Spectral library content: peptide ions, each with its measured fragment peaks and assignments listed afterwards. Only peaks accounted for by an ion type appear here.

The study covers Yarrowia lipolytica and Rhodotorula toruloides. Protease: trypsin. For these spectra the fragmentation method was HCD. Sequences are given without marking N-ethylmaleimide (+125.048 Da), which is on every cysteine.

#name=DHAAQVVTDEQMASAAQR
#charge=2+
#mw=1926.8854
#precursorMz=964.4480
"质荷比","相对强度","归属"
"110.070","5","imm(H)"
"175.118","4","y1"
"225.097","5","a2"
"253.092","60","b2"
"306.119","8","b3-H2O"
"324.129","56","b3"
"374.216","7","y3"
"395.166","43","b4"
"445.248","8","y4"
"523.226","52","b5"
"532.284","13","y5"
"594.301","6","a6"
"603.319","11","y6"
"622.293","56","b6"
"721.361","30","b7"
"734.359","10","y7"
"804.390","5","b8-H2O"
"822.409","6","b8"
"862.414","8","y8"
"906.930","13","y17^2+"
"955.443","33","precursor-H2O^2+"
"955.932","13","precursor-NH3^2+"
"991.462","23","y9"
"1106.488","25","y10"
"1194.539","7","b11"
"1207.535","93","y11"
"1306.606","100","y12"
"1325.586","7","b12"
"1396.620","8","b13"
"1405.673","57","y13"
"1533.729","41","y14"
"1604.766","46","y15"
"1675.812","36","y16"
Estimated confidence: near certain, 99%

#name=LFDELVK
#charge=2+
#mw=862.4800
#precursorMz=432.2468
"质荷比","相对强度","归属"
"120.080","41","imm(F)"
"129.102","5","y1-H2O"
"130.086","5","y1-NH3"
"147.113","11","y1"
"185.165","7","LV-CO internal"
"213.160","2","LV internal"
"217.082","2","DE-CO internal"
"228.171","2","y2-H2O"
"233.165","55","a2"
"235.109","1","FD-CO internal"
"243.134","2","EL internal"
"245.077","11","DE internal"
"246.181","15","y2"
"261.160","7","b2"
"263.103","5","FD internal"
"358.161","25","DEL internal"
"359.265","7","y3"
"375.705","3","y6^2+"
"376.188","2","b3"
"392.145","11","FDE internal"
"423.238","1","precursor-H2O^2+"
"457.230","6","DELV internal"
"470.297","2","y4-H2O"
"477.236","2","a4"
"488.308","13","y4"
"505.230","13","b4"
"585.325","1","y5-H2O"
"586.305","2","y5-NH3"
"590.315","1","a5"
"603.335","88","y5"
"618.316","1","b5"
"732.388","2","y6-H2O"
"750.403","100","y6"
Estimated confidence: near certain, 99%

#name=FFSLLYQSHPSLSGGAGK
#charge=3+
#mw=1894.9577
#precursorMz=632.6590
"质荷比","相对强度","归属"
"110.071","5","imm(H)"
"120.081","51","imm(F)"
"129.102","3","y1-H2O"
"136.075","6","imm(Y)"
"147.112","5","y1"
"158.087","2","y4-NH3^2+"
"173.128","5","SL-CO internal"
"186.087","7","GGA internal"
"201.123","8","SL internal"
"204.135","5","y2"
"267.150","48","a2"
"277.155","3","LY internal"
"295.145","12","b2"
"314.209","5","SLL internal"
"364.163","6","b3-H2O"
"382.179","8","b3"
"554.284","3","y12-H2O^2+"
"626.659","5","precursor-H2O^3+"
"644.821","43","y13^2+"
"701.363","37","y14^2+"
"757.906","17","y15^2+"
"773.419","35","y9"
"792.410","6","y16-H2O^2+"
"801.422","100","y16^2+"
"874.955","14","y17^2+"
"875.445","5","b17^2+"
"910.477","6","y10"
"997.513","12","y11"
"1125.576","4","y12"
"1288.620","9","y13"
Estimated confidence: near certain, 99%

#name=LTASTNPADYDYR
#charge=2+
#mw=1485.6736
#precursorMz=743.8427
"质荷比","相对强度","归属"
"136.076","1","imm(Y)"
"145.096","2","TA-CO internal"
"159.076","2","AS internal"
"171.075","2","ST-H2O internal"
"173.091","2","TA internal"
"175.118","5","y1"
"187.143","10","a2"
"189.086","2","ST internal"
"197.128","19","b2-H2O"
"215.138","11","b2"
"216.097","4","TN internal"
"242.113","4","TAS-H2O internal"
"260.124","2","TAS internal"
"268.165","15","b3-H2O"
"284.124","2","PAD internal"
"303.130","2","STN internal"
"338.182","35","y2"
"355.196","5","b4-H2O"
"373.208","3","b4"
"374.165","2","ASTN internal"
"450.198","7","y7^2+"
"453.209","4","y3"
"456.245","4","b5-H2O"
"507.223","2","y8^2+"
"562.215","4","PADYD internal"
"570.290","4","b6-H2O"
"588.301","4","b6"
"616.272","15","y4"
"628.259","1","y11-NH3^2+"
"731.299","8","y5"
"802.338","9","y6"
"899.388","100","y7"
"996.398","2","y8-NH3"
"1013.431","32","y8"
"1114.479","22","y9"
"1183.499","2","y10-H2O"
"1201.512","24","y10"
"1255.530","1","y11-NH3"
"1272.549","25","y11"
"1373.592","4","y12"
Estimated confidence: near certain, 99%

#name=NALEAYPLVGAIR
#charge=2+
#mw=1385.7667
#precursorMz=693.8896
"质荷比","相对强度","归属"
"136.075","34","imm(Y)"
"158.092","20","a2"
"175.118","19","y1"
"186.087","30","b2"
"215.138","6","LE-CO internal"
"228.134","9","VGA internal"
"243.133","10","LE internal"
"271.176","9","a3"
"299.172","33","b3"
"314.173","12","ALE internal"
"410.210","7","b4-H2O"
"428.213","15","b4"
"499.253","12","b5"
"725.472","98","y7"
"888.537","45","y8"
"959.575","82","y9"
"1028.531","12","b10"
"1088.620","100","y10"
"1201.711","27","y11"
Estimated confidence: near certain, 99%